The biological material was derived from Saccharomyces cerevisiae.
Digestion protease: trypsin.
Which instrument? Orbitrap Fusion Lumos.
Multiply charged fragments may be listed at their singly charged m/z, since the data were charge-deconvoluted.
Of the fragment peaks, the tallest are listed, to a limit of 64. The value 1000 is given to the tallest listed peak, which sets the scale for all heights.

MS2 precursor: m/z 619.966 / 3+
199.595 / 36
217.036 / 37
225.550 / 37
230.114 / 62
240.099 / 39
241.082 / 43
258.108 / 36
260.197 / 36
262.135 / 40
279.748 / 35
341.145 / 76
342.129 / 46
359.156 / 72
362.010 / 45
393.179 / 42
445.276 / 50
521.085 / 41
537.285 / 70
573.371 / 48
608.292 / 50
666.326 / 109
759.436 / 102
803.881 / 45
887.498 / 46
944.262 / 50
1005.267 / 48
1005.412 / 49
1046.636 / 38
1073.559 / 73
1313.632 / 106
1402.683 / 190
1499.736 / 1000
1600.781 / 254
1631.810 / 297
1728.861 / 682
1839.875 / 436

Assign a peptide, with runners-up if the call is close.
QETPAEEGEQGEKGQIK
Posterior probability: 99%
Close rivals: none in contention

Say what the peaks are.
230.114 = a2, 240.099 = b2-18, 241.082 = b2-17, 258.108 = b2, 260.197 = y2, 341.145 = b3-18, 342.129 = b3-17, 359.156 = b3, 445.276 = y4, 537.285 = y10^2, 573.371 = y5, 666.326 = y12^2, 759.436 = y7, 887.498 = y8, 1073.559 = y10, 1313.632 = y12-18, 1402.683 = y13, 1499.736 = y14, 1600.781 = y15

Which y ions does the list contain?
y2, y4, y5, y7, y8, y10, y12, y13, y14 and y15.

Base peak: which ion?
Peak at m/z 1499.736, assigned y14: the last 14 residues (PAEEGEQGEKGQIK), charge 1+.

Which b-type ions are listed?
b2 and b3.

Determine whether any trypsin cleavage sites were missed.
1 missed: after K13.